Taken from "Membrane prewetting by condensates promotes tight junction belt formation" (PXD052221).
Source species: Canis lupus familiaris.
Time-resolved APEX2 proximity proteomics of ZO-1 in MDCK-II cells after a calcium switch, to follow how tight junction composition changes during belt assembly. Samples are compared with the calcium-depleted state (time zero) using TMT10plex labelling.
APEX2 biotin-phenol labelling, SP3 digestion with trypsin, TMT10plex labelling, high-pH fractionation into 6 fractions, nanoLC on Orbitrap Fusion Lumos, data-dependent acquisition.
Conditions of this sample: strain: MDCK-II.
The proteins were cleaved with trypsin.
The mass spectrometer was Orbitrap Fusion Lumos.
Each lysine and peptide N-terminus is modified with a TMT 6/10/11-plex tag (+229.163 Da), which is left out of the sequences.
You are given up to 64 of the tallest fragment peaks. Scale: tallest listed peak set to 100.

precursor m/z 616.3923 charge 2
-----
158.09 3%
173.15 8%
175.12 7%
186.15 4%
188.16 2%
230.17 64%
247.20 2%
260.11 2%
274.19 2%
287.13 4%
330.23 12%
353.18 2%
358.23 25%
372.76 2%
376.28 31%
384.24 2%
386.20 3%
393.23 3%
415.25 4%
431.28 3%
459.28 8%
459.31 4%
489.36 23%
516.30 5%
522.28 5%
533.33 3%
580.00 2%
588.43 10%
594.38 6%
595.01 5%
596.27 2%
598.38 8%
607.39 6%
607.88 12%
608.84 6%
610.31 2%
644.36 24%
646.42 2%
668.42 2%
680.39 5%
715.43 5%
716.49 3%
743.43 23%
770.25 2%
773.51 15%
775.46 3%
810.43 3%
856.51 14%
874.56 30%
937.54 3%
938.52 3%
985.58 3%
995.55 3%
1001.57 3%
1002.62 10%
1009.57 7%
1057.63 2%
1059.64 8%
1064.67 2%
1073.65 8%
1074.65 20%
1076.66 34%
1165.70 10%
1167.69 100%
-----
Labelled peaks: y1 +K 376.28, y2 +L 489.36, y3 +V 588.43, y4 +Q 716.49, y5 +G 773.51, y6 +T 874.56, b1 +Q 358.23, b2 +T 459.28, b3 +G 516.30, b4 +Q 644.36, b5 +V 743.43, b6 +L 856.51, a1 330.23, a2 431.28, a5 715.43, prec-H2O++ 607.39, prec-NH3++ 607.88, int TGQ 287.13, int TGQV 386.20, cleaved tag 230.17
Possible identities:
1. QTGQVLK	very strong
Formula: C49[13C]8H100N12[15N]2O15
Monoisotopic mass: 1230.7702 Da
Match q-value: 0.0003
Protein match: Arginine--tRNA ligase, cytoplasmic (RARS1, A0A8C0Q2E6)
Protein positions: 623-629
Protein's organism: Canis lupus
Neutral mass: 1230.770 Da